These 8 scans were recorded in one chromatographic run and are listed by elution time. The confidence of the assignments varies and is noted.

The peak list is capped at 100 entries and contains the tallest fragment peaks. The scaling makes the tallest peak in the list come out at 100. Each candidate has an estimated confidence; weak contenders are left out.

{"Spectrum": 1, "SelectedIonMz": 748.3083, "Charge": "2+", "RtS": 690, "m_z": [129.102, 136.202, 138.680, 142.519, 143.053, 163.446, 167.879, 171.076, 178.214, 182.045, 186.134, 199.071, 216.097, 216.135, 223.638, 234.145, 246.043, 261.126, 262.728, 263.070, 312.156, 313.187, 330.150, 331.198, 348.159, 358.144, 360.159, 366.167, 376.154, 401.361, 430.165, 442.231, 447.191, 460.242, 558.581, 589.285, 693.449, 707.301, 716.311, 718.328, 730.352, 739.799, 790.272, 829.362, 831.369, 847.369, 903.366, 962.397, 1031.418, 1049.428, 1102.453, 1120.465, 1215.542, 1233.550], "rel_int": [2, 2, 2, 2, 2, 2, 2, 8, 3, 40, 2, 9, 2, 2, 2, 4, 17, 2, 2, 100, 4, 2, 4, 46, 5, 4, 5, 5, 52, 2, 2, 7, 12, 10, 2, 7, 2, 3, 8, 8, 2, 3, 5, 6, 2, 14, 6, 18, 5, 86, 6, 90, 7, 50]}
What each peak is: 234.15 = y2; 331.20 = y3; 460.24 = y4; 589.29 = y5; 718.33 = y6; 847.37 = y7; 962.40 = y8; 1049.43 = y9; 1120.47 = y10; 1233.55 = y11; 263.07 = b2; 376.15 = b3; 447.19 = b4; 129.10 = y1-H2O; 216.14 = y2-H2O; 313.19 = y3-H2O; 442.23 = y4-H2O; 829.36 = y7-H2O; 1031.42 = y9-H2O; 1102.45 = y10-H2O; 1215.54 = y11-H2O; 199.07 = b2-CH4SO; 312.16 = b3-CH4SO; 358.14 = b3-H2O; 348.16 = a3; 716.31 = precursor-CH4SO++; 739.80 = precursor-NH3++; 261.13 = int M[Oxidation]L
Peptide call: DM[Oxidation]LASDEEEEPSK [secure, 99%]
Order not fixed by the main ion series: D1-M2, S12-K13

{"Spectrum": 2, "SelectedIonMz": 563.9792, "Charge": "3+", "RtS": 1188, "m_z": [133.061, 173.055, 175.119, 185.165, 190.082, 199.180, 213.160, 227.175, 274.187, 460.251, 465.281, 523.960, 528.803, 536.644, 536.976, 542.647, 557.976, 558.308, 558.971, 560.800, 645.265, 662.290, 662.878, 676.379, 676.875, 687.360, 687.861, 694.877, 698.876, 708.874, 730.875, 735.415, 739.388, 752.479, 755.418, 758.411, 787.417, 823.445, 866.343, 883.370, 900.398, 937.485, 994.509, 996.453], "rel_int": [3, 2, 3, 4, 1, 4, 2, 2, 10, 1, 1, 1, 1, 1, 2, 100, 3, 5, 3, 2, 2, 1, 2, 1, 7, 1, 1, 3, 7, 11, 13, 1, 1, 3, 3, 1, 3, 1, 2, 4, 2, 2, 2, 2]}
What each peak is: 175.12 = y1; 274.19 = y2; 460.25 = y4; 560.80 = y9++; 739.39 = y12++; 213.16 = b2; 708.87 = b12++; 758.41 = b13++; 528.80 = y9-CH4SO++; 687.36 = y11-NH3++; 730.88 = y12-NH3++; 787.42 = y13-NH3++; 185.17 = a2; 542.65 = precursor-CH4SO+++; 557.98 = precursor-H2O+++; 558.31 = precursor-NH3+++; 687.86 = y11-NH3++ 13C
Peptide call: VLSNRPIM[Oxidation]FRGEVR [probable, 90%]
Order not fixed by the main ion series: V1-L2, S3-R5, P6-R10, G11-E12

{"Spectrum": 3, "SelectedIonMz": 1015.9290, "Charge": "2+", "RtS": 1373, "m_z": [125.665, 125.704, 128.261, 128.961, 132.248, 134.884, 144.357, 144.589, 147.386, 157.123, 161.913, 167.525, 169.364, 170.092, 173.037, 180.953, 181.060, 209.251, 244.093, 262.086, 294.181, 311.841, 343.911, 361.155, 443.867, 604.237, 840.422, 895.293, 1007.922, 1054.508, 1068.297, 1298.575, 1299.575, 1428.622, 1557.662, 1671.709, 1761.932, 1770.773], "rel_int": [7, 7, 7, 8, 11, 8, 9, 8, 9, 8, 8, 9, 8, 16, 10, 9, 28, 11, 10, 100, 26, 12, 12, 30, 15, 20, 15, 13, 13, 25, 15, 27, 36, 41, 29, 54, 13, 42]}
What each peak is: 294.18 = y2; 1054.51 = y9; 1298.58 = y11; 262.09 = b2; 361.16 = b3; 604.24 = b5; 1299.58 = y11 13C
Peptide call: NM[Oxidation]VNEEDESQDTETVFK [probable, 90%]
Order not fixed by the main ion series: N1-M2, N4-E5, D7-E8, S9-V15, F16-K17

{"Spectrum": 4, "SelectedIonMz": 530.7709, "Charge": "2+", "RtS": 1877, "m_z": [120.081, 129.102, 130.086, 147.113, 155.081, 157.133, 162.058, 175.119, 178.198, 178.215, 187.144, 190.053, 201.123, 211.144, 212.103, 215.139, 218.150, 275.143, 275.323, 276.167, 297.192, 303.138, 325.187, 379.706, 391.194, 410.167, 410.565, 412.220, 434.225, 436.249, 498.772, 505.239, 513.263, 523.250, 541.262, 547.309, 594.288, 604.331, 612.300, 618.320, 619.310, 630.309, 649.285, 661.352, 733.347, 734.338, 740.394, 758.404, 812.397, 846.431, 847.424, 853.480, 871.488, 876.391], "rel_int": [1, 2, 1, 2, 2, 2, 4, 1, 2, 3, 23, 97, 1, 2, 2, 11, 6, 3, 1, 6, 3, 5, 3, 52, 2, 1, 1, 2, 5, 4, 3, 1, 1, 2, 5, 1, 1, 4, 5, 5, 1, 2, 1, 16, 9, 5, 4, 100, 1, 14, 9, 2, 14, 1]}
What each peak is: none made
Peptide call: none found

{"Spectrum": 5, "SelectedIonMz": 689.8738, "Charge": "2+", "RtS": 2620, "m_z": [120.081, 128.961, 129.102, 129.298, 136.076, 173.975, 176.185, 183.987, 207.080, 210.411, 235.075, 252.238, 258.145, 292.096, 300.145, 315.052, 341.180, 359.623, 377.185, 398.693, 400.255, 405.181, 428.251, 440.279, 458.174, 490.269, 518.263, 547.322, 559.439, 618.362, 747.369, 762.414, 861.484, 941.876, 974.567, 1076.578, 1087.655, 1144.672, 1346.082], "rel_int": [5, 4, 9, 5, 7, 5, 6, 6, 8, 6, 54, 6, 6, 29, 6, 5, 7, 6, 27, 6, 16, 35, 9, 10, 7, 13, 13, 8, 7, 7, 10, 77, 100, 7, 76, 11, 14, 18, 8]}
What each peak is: 400.26 = y4; 547.32 = y5; 618.36 = y6; 762.41 = y8; 861.48 = y9; 974.57 = y10; 1087.66 = y11; 1144.67 = y12; 235.08 = b2; 292.10 = b3; 405.18 = b4; 518.26 = b5; 129.10 = y1-H2O; 341.18 = b4-CH4SO; 207.08 = a2; 377.19 = a4; 490.27 = a5; 258.15 = int SGL; 120.08 = imm. F
Peptide call: M[Oxidation]SGLIVGSAFGPVK [secure, 99%]
Order not fixed by the main ion series: M1-S2, G7-S8, G11-K14

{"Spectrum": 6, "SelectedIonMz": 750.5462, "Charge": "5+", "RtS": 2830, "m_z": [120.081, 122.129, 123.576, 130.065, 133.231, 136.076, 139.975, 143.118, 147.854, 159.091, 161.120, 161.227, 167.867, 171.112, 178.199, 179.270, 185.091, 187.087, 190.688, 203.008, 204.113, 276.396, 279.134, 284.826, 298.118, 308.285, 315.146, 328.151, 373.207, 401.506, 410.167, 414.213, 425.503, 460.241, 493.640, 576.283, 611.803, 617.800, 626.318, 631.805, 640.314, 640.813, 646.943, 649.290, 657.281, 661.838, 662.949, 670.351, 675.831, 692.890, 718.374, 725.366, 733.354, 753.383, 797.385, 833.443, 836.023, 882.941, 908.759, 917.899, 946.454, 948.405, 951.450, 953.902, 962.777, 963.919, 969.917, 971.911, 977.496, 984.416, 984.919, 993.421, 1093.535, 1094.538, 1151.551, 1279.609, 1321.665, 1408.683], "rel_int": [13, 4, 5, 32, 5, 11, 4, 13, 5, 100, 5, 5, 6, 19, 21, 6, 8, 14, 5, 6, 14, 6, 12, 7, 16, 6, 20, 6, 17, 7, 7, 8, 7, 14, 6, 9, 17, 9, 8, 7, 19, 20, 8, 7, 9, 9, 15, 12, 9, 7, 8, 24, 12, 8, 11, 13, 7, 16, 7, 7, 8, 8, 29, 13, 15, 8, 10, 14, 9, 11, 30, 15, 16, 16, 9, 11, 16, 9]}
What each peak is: none made
Peptide call: unknown

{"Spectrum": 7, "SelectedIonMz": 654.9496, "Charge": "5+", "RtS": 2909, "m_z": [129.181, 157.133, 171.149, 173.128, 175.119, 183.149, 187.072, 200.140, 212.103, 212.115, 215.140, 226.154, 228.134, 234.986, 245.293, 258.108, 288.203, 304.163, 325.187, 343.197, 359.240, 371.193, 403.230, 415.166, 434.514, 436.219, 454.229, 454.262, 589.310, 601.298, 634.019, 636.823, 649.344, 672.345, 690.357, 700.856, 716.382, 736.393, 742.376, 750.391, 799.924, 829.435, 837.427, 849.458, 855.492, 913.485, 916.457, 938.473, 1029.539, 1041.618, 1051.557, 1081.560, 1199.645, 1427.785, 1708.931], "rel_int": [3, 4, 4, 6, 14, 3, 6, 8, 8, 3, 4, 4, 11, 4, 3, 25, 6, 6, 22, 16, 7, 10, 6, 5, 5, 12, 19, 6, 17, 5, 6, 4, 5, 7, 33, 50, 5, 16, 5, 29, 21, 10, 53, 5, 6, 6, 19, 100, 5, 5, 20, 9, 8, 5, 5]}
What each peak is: 175.12 = y1; 288.20 = y2; 359.24 = y3; 916.46 = y8; 1029.54 = y9; 1199.65 = y11; 829.44 = b7; 672.35 = b12++; 700.86 = b13++; 750.39 = b14++; 799.92 = b15++; 849.46 = b16++; 913.49 = b17++; 371.19 = int DGVV
Peptide call: IRHVDAHATLNDGVVVQVM[Oxidation]GLLSNNNQALR [probable, 90%]
Order not fixed by the main ion series: I1-H7, A8-D12, V18-M19, G20-L21, S23-Q27

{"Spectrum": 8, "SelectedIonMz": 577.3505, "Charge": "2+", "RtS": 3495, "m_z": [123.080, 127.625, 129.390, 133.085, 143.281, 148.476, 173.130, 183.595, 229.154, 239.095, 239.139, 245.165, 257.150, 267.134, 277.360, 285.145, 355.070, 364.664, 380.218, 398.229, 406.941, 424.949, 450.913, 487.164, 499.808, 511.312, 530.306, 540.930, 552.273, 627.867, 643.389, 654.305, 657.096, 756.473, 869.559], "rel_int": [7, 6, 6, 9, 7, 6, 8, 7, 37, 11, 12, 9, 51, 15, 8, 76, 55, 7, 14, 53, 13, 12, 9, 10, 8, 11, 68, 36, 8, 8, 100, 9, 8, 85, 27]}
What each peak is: 643.39 = y6; 756.47 = y7; 869.56 = y8; 499.81 = y9++; 285.15 = b2; 398.23 = b3; 511.31 = b4; 267.13 = b2-H2O; 380.22 = b3-H2O; 257.15 = a2
Peptide call: [Acetyl]-LELLGAQVLR [probable, 90%]
Order not fixed by the main ion series: G5-R10

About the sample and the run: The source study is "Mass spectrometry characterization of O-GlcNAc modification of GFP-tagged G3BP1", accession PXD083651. Species listed for the study: Homo sapiens and Rattus norvegicus. Sample details: strain: H9c2; material: cardiomyoblast cells, GFP-Trap eluate gel band; genotype: overexpression of human EGFP-G3BP1 (adenovirus); dose: MOI 50; time: 24 h after transduction; medium: DMEM with 10% fetal bovine serum; extract: GFP-Trap pull-down, in-gel trypsin digest; fraction: gel bands a-b (~79 kDa doublet). Peptides were produced with trypsin as the protease. MS2 spectra: HCD, acquired on Orbitrap Fusion Lumos.